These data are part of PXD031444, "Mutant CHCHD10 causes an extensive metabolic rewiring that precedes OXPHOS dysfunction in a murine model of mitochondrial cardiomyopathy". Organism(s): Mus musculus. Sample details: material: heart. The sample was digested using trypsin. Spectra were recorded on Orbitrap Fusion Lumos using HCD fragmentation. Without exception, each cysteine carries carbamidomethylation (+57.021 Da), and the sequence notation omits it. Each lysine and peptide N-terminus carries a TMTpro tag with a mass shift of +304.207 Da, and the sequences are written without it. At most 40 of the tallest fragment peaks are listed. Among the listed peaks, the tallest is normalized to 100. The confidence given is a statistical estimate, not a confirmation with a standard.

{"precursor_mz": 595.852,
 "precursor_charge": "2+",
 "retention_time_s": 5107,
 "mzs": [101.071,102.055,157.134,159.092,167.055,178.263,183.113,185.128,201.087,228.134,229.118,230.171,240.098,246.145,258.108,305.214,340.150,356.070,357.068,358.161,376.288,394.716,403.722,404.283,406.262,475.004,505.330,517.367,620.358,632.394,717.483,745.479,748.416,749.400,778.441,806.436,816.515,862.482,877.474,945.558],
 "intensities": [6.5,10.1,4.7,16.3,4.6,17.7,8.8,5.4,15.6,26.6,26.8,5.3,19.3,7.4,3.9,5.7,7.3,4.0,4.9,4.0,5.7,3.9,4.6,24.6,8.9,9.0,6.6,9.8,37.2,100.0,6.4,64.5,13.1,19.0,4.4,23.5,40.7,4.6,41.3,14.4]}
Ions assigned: 246.15 = y2+, 404.28 = b1+, 517.37 = b2+, 632.39 = b3+, 745.48 = b4+, 816.52 = b5+, 945.56 = b6+, 228.13 = y2-H2O+, 229.12 = y2-NH3+, 358.16 = y3-NH3+, 376.29 = a1+, 717.48 = a4+, 157.13 = internal-LA-CO, 185.13 = internal-LA, 201.09 = internal-AE, 240.10 = internal-EQ-H2O, 258.11 = internal-EQ, 101.07 = imm(Q), 102.06 = imm(E), 305.21 = tag ion
Matches:
1. VLDLAEQV [confident, 99%]
Modified residues: only the fixed ones | Chemical formula: C47[13C]7H92N10[15N]2O17 | Calculated monoisotopic mass: 1189.6879 Da | Matched intensity: 62% | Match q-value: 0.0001 | Protein: Splicing factor 45 (Rbm17, Q8JZX4) | Order taken from the database: Q7-V8